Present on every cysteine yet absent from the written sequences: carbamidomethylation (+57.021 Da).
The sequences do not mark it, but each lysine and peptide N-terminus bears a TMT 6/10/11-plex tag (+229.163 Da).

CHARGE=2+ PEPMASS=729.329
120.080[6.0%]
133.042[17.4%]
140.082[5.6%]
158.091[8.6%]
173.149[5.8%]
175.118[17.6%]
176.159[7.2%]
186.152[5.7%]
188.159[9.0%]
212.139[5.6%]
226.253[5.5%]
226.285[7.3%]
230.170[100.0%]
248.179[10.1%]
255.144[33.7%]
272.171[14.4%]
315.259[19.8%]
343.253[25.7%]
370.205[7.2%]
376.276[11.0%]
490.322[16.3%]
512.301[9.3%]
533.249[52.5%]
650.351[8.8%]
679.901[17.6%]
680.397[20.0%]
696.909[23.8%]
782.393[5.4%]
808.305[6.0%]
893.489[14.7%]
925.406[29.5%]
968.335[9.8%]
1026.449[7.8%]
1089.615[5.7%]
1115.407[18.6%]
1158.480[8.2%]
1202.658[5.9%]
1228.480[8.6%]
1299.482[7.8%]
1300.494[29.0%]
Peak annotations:
* 175.118 = y1 +R
* 272.171 = y2 +P
* 533.249 = y4 +TC
* 808.305 = y6 +CD
* 968.335 = y7 +C
* 1115.407 = y8 +F
* 343.253 = b1 +L
* 490.322 = b2 +F
* 650.351 = b3 +C
* 925.406 = b5 +CD
* 1026.449 = b6 +T
* 158.091 = y1-17
* 255.144 = y2-17
* 315.259 = a1
* 120.080 = imm. F
* 133.042 = imm. C(cam)
* 230.170 = cleaved tag
Peptide: LFCCDTCPR
Match probability: 99%
PTMs: only the fixed ones | Monoisotopic mass: 1456.6464 Da | Backbone bonds with an ion: 7 of 8 | Protein match: Isoform Sp100-C of Nuclear autoantigen Sp-100 (SP100, P23497-4)

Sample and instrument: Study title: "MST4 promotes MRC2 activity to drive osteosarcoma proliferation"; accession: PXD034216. Sample: Homo sapiens. Sample details: strain: SaOS-2; material: osteosarcoma cells; tmt mix: MST4 overexpression and empty vector control, three replicates each. Digestion was done with trypsin. Precursors were fragmented using HCD; instrument: Orbitrap Fusion.